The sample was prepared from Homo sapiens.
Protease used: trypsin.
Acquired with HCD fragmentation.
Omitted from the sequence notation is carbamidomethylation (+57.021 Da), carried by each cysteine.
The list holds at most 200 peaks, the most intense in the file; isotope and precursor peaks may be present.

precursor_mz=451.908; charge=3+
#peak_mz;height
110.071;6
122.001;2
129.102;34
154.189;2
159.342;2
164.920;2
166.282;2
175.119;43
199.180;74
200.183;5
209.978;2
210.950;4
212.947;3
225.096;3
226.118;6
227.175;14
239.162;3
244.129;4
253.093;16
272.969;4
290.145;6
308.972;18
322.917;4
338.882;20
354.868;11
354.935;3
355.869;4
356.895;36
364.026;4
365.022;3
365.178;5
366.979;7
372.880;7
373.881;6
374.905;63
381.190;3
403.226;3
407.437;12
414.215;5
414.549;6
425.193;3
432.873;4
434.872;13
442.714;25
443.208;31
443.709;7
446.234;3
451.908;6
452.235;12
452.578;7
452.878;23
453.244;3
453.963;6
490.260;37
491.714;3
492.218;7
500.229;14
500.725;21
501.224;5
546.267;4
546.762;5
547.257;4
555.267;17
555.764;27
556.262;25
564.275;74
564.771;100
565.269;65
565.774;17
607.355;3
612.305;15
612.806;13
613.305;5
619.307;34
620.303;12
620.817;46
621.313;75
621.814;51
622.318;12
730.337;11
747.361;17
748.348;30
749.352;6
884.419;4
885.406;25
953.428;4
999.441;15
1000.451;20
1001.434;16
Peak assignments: immonium H at 110.07, y1 at 175.12, a2 at 199.18, a2 M+1 at 200.18, int. DH-CO at 225.10, b2 at 227.18, int. KD at 244.13, int. DH at 253.09, y2 at 290.15, y6-H2O²⁺ at 365.18, int. KDH at 381.19, y3 at 403.23, y10³⁺ at 414.22, y10³⁺ M+1 at 414.55, y7²⁺ at 442.71, precursor-NH3³⁺ at 446.23, precursor³⁺ at 451.91, y4 at 490.26, y8-NH3²⁺ at 491.71, y8²⁺ at 500.23, y9-H2O²⁺ at 555.27, y9-NH3²⁺ at 555.76, y9-NH3²⁺ M+1 at 556.26, y9²⁺ at 564.28, b5 at 607.36, y10-NH3²⁺ at 612.31, y10-NH3²⁺ M+1 at 612.81, y10-NH3²⁺ M+2 at 613.31, y5 at 619.31, y10²⁺ at 620.82, y6-NH3 at 730.34, y6 at 747.36, y7 at 884.42, y8 at 999.44
Candidate: IIKDHQESLDR [0.99]
Modifications: none; Formula: C57H96N18O20; Share of listed intensity explained: 41%; Bonds covered: 10 of 10; Organism: Homo sapiens; Order not shown by the fragments: none